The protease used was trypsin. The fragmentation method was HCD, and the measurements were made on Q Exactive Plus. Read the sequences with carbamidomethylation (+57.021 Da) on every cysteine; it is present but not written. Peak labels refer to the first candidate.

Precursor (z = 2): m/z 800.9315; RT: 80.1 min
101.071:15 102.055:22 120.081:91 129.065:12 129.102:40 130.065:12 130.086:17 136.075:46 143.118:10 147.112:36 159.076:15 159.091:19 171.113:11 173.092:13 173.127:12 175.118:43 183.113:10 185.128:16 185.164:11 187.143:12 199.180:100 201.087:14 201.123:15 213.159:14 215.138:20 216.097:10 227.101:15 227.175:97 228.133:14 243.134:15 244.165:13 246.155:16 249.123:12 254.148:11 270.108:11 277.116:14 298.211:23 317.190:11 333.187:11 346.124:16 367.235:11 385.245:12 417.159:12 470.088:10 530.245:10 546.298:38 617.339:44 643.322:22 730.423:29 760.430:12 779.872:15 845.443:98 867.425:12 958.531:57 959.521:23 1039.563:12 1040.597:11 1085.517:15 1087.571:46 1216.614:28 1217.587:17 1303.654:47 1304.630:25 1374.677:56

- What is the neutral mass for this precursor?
  Subtract 1.00728 from the m/z and multiply the result by 2: 1599.848 Da.

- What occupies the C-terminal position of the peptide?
  R = arginine.

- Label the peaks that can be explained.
  y1 175.118
y2 246.155
y3 317.190
y5 546.298
y6 617.339
y7 730.423
y8 845.443
y9 958.531
y10 1087.571
y11 1216.614
y12 1303.654
y13 1374.677
b2 227.175
b3 298.211
b4 385.245
b6 643.322
b4-H2O 367.235
a2 199.180
internal-AS 159.076
internal-AT 173.092
internal-LA 185.128
internal-EI-CO 215.138
internal-EI 243.134
internal-SEE 346.124
internal-ASEE 417.159
imm(Q) 101.071
imm(E) 102.055

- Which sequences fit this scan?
  LLASEEIDLATQAAR
Estimated confidence: 99%

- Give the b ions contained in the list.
  b2, b3, b4 and b6.

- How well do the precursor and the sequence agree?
  By calculation the m/z is 800.9307, which means an error of +1.0 ppm.

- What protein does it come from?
  EF-hand domain-containing protein (Mp_1g13910, A0AAF6APW6), residues 106 to 120; number of other genes with the same peptide: 1.